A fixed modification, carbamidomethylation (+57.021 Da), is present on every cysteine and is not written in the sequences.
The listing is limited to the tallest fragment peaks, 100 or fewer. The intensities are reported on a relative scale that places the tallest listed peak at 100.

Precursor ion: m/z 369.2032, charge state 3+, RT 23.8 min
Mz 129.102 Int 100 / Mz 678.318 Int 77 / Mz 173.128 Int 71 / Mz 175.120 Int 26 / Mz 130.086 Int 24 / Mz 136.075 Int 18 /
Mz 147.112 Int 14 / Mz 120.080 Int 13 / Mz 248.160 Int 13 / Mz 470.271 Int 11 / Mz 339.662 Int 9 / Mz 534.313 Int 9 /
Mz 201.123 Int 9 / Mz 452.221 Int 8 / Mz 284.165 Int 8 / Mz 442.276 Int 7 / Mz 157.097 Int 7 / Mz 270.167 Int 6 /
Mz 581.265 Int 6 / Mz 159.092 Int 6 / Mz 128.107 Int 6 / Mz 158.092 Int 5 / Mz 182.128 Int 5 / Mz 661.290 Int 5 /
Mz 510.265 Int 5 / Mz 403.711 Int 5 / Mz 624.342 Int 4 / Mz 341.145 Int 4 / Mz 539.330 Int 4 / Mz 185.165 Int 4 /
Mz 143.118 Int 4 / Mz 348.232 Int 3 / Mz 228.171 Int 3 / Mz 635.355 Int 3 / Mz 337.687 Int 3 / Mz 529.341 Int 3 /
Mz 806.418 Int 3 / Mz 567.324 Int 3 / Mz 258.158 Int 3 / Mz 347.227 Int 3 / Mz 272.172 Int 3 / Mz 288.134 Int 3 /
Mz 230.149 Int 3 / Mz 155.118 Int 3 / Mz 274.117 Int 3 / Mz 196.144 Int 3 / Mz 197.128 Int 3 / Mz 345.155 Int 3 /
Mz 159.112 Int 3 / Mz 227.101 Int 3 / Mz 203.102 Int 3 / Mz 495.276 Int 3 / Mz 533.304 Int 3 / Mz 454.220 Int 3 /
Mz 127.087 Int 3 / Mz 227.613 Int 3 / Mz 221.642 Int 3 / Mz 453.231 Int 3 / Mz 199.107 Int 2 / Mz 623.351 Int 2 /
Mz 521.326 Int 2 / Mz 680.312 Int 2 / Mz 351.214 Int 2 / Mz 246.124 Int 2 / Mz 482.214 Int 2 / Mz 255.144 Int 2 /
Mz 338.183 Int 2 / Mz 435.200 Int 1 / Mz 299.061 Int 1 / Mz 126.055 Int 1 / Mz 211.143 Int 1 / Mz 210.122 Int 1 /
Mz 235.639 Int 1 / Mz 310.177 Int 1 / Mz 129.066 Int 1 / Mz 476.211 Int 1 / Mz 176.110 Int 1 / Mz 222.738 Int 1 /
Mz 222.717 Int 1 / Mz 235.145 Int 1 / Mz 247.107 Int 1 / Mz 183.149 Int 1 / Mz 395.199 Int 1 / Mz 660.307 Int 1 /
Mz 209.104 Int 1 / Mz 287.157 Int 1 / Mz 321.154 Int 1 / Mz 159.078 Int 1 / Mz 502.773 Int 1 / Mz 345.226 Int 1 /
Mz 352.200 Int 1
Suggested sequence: SLVKPENYR
Conf.: 99%
Modified residues: none
Calculated monoisotopic mass: 1104.5928 Da
Precursor error: -4.5 ppm
Explained intensity: 42%
Cleavages seen: 7 of 8
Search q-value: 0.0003
Protein match: von Hippel-Lindau disease tumor suppressor (Vhl, P40338)
Protein positions: 134-142
Protein's organism: Mus musculus
Matched peaks: [(136.075, "imm Y"), (158.092, "y1-NH3"), (173.128, "a2"), (175.120, "y1"), (199.107, "int PE-CO"), (201.123, "b2"), (227.101, "int PE"), (228.171, "int VK"), (321.154, "y2-NH3"), (338.183, "y2"), (339.662, "y5²⁺"), (341.145, "int PEN"), (395.199, "y6-NH3²⁺"), (403.711, "y6²⁺"), (435.200, "y3-NH3"), (452.221, "y3"), (581.265, "y4"), (660.307, "y5-H2O"), (661.290, "y5-NH3"), (678.318, "y5"), (806.418, "y6")]

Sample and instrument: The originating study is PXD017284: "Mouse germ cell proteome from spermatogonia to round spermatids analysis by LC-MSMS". Sample from Mus musculus. Sample conditions: material: male germ cells; fraction: fraction 3. Proteolysis: trypsin. Fragment spectra were generated by HCD and measured on Q Exactive HF.